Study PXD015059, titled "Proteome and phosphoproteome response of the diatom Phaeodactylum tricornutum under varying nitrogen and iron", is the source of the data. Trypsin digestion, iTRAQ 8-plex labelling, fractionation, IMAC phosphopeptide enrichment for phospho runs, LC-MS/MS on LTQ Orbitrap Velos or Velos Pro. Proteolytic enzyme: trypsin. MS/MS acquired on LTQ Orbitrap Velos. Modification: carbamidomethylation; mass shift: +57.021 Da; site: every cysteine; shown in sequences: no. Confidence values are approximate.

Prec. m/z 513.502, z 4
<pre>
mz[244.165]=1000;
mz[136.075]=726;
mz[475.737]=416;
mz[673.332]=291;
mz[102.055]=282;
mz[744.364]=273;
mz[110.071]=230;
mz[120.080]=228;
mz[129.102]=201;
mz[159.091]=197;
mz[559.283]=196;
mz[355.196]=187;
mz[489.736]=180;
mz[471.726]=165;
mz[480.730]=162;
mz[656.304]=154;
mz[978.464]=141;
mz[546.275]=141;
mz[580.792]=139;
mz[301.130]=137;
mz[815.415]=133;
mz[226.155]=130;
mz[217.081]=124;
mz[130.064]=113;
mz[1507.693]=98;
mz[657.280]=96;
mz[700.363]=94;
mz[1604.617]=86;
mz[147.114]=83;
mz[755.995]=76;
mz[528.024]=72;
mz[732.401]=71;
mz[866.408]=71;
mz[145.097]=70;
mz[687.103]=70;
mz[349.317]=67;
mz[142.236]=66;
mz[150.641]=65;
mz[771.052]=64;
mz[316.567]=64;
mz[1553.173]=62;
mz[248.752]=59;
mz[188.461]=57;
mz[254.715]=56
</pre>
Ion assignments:
  147.114 y1 +K
  244.165 y2 +P
  559.283 y4 +WE
  673.332 y5 +N
  744.364 y6 +A
  480.730 y8(2+) +SE
  815.415 b7
  978.464 b8 +Y
  489.736 b8(2+)
  546.275 b9(2+) +L
  129.102 y1-18
  226.155 y2-18
  355.196 y3-18
  656.304 y5-17
  471.726 y8-18(2+)
  580.792 b10-18(2+)
  217.081 internal SE
  301.130 internal NW
  102.055 E immonium
  110.071 H immonium
  120.080 F immonium
  136.075 Y immonium
  159.091 W immonium
Assignment: FHKVDSTYLSEANWEPK
Match probability: 99%
Not ruled out: none close
PTMs: none | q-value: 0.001 | Observed mass: 2049.979 Da | Order taken from the database: F1-T7, S10-E11, W14-E15